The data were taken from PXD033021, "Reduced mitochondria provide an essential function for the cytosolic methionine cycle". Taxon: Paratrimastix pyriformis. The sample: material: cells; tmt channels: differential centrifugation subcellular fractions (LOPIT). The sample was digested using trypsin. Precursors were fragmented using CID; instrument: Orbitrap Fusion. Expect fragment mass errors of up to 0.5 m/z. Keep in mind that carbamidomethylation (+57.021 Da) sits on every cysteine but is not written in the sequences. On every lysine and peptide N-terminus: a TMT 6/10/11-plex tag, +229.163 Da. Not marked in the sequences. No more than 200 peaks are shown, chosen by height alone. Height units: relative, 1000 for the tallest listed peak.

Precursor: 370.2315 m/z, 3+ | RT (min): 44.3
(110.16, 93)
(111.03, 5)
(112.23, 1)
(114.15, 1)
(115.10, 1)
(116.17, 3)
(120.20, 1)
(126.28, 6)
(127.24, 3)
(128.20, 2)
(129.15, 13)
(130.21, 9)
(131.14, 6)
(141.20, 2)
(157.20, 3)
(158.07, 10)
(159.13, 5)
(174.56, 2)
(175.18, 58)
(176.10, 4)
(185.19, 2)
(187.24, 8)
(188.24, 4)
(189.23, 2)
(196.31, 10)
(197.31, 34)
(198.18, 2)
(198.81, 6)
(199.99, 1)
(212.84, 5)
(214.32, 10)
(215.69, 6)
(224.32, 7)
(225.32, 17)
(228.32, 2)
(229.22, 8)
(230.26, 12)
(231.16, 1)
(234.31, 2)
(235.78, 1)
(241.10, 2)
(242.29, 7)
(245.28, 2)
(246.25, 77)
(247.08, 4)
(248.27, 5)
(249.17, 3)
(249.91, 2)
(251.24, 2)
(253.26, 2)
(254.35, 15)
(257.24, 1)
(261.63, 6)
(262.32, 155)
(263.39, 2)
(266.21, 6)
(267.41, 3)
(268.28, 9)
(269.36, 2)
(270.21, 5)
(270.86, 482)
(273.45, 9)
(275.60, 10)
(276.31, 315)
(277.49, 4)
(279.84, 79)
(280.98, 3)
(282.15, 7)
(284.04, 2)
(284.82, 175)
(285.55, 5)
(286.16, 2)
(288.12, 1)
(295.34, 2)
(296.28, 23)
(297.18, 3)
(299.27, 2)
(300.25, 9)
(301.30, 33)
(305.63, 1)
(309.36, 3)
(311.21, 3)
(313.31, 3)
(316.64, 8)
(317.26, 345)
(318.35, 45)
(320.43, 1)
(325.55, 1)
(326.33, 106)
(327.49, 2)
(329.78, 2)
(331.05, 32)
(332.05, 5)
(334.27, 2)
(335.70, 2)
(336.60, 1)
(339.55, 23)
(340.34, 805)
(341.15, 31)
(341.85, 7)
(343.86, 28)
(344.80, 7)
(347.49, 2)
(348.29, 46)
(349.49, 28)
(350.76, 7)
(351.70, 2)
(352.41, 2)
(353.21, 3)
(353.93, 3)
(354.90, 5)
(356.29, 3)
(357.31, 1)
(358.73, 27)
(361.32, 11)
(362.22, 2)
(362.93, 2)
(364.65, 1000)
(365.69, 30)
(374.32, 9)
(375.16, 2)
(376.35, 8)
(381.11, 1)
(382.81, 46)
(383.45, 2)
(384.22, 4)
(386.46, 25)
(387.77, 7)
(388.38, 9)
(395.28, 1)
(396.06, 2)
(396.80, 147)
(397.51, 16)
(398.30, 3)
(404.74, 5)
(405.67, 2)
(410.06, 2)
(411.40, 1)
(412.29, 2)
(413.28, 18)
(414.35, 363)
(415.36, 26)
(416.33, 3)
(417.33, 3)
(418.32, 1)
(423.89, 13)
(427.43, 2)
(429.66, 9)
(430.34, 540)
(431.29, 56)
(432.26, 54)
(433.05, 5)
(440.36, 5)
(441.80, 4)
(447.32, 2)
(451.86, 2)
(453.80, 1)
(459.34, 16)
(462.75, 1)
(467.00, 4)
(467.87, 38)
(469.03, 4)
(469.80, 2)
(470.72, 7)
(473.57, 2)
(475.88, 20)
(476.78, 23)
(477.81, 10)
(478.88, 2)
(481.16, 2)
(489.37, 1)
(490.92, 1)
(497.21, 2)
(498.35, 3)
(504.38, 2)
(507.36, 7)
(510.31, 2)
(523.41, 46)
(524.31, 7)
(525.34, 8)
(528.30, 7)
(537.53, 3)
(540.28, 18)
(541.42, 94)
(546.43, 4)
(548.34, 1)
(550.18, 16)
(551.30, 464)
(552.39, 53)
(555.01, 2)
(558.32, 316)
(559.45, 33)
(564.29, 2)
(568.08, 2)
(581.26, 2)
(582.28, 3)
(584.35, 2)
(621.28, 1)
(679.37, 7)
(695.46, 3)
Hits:
#1 ALHQLAAR | 0.99
Monoisotopic mass: 1107.6716 Da; Error: +1.0 ppm; Matched intensity: 71%; Taxon: Paratrimastix pyriformis; Neutral mass: 1107.673 Da
Fragment matches: 110.16 -> Imm-H, 175.18 -> y1, 246.25 -> y2, 276.31 -> b3++, 279.84 -> y5++, 301.30 -> b1, 317.26 -> y3, 340.34 -> b4++, 348.29 -> y6++, 364.65 -> precursor-H2O+++, 396.80 -> b5++, 414.35 -> b2, 415.36 -> b2 isotope, 430.34 -> y4, 431.29 -> y4 isotope, 467.87 -> b7++, 523.41 -> a3, 541.42 -> y5-NH3, 551.30 -> b3, 552.39 -> b3 isotope, 558.32 -> y5, 559.45 -> y5 isotope